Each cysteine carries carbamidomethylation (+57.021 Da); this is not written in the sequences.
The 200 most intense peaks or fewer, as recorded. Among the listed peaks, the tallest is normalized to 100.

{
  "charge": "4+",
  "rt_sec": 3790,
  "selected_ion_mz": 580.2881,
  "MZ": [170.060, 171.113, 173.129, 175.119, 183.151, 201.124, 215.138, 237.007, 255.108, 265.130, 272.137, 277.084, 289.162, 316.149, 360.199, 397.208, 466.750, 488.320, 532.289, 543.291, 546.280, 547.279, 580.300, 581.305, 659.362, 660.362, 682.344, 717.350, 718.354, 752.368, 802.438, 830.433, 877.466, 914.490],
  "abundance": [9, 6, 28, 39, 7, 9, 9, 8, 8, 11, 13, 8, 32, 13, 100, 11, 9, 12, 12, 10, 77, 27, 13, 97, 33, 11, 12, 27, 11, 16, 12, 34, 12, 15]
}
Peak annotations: y4 (360.199), y5 (546.280), y1 (175.119), b8 (830.433), y6 (659.362), y3 (289.162), internal-LS-28 (173.129), b7 (717.350), y5 13C (547.279), b2 (272.137), y8 (877.466), a8 (802.438), y6 13C (660.362), y5-17^2+ (265.130), b7 13C (718.354), b5 (543.291), internal-LS (201.124), internal-LT (215.138), b2-17 (255.108), internal-M(ox)E (277.084)
Best match: DRLSASSLTM(ox)ESFAFLWAGGR, secure
Modifications: oxidation on M10
Elemental formula: C102H156N28O32S
Precursor mass error: +3.1 ppm
Matched intensity: 68%
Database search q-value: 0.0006
Protein: Heterogeneous nuclear ribonucleoprotein U (HNRNPU, Q00839)
Residues: 304-324
Organism: Homo sapiens
Neutral mass: 2317.123 Da

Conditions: Sample species: Homo sapiens. Protein cleavage by trypsin. MS instrument: Q Exactive | fragmentation: HCD.